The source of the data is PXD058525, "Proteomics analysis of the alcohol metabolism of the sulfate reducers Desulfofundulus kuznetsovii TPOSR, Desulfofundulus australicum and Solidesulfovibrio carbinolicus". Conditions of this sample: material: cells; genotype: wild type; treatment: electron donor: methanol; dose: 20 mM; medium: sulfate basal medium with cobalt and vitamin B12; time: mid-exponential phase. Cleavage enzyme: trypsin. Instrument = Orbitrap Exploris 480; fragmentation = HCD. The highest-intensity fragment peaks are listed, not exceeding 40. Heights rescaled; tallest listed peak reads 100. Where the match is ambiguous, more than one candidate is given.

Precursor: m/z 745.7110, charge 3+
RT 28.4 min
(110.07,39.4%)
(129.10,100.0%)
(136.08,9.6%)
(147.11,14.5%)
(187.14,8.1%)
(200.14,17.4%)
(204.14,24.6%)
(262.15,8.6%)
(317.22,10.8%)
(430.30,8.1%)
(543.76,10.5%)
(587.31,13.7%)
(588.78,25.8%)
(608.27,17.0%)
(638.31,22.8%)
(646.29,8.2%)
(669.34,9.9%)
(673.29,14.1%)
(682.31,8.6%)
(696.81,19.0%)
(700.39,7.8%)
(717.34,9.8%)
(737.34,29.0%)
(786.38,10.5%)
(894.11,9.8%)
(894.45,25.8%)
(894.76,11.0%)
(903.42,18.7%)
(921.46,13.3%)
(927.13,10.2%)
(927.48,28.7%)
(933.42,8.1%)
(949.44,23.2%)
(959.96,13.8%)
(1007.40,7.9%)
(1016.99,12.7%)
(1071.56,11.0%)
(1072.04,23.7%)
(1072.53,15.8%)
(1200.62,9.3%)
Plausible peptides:
  TREGNDLYHEFKEADILGK (very high, 99%)
PTMs: none
Chemical formula: C98H151N27O33
Calculated mass: 2234.0968 Da
Precursor mass error: +6.4 ppm
Share of listed intensity explained: 50%
Bonds covered: 9 of 18
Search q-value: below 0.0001
Order taken from the database: T1-D6, F11-D15
Peak identities: Imm-H at 110.07, y1-H2O at 129.10, Imm-Y at 136.08, y1 at 147.11, y2 at 204.14, y3 at 317.22, y4 at 430.30, b9^2 at 543.76, b10^2 at 608.27, b6 at 673.29, b12-NH3^2 at 737.34, b7 at 786.38, b15^2 at 903.42, b8 at 949.44, b16^2 at 959.96